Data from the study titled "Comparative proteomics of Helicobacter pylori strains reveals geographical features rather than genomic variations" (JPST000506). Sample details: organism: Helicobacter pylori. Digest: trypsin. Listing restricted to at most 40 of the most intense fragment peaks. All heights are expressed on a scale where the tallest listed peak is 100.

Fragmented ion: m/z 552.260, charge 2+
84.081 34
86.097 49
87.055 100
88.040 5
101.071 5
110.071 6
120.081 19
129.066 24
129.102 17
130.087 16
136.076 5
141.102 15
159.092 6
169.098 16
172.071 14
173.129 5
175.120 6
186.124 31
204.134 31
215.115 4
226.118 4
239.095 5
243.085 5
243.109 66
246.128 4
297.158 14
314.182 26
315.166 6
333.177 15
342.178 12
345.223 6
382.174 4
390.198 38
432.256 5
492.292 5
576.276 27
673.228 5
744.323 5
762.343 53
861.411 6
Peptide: AGNVGEWGE[+57.0215]K (confidence 50%); alternatively AGNVGEWGEK[+57.0215] (confidence 20%); alternatively something unlisted (confidence 30%)
The peaks do not settle the modification site.
Precursor neutral mass: 1102.505 Da
Assignments, taking the likeliest candidate: 84.081 immonium K-NH3 | 87.055 immonium N | 101.071 a2 | 129.066 b2 | 129.102 y1-H2O | 130.087 y1-NH3 | 159.092 immonium W | 215.115 a3 | 243.109 b3 | 314.182 a4 | 315.166 y2-H2O | 333.177 y2 | 342.178 b4 | 382.174 b5-NH3 | 390.198 y3 | 576.276 y4 | 762.343 y6 | 861.411 y7